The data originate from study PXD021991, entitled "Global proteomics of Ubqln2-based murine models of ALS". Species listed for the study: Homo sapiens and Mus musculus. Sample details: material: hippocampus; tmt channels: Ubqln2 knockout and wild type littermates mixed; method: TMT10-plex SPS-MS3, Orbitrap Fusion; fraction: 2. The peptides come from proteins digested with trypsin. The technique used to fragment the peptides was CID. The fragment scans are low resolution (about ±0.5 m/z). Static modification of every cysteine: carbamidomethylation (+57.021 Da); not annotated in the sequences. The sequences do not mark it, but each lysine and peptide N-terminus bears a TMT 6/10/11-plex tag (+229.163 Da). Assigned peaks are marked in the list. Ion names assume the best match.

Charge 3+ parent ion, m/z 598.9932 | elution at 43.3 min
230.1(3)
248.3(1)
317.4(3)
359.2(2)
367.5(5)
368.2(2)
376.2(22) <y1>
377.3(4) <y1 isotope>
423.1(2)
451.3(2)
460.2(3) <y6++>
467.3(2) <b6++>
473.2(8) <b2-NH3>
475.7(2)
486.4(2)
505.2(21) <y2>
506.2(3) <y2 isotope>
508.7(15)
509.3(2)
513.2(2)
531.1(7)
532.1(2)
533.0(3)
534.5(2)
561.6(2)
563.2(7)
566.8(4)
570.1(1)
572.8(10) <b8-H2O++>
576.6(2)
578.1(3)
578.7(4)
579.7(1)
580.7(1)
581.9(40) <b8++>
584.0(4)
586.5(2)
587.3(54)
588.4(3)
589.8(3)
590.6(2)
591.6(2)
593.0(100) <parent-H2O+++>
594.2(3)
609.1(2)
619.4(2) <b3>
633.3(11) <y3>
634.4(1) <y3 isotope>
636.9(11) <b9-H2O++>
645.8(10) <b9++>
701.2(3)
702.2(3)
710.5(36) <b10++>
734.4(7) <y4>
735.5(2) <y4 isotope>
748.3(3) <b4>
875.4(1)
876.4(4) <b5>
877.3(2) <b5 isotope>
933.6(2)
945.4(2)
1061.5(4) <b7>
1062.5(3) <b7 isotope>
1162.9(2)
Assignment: IFEEQGQTQEK - 0.99
Calculated mass: 1793.9565 Da | Bonds covered: 8 of 10 | Precursor neutral mass: 1793.958 Da | Stretches of unproven order: I1-E3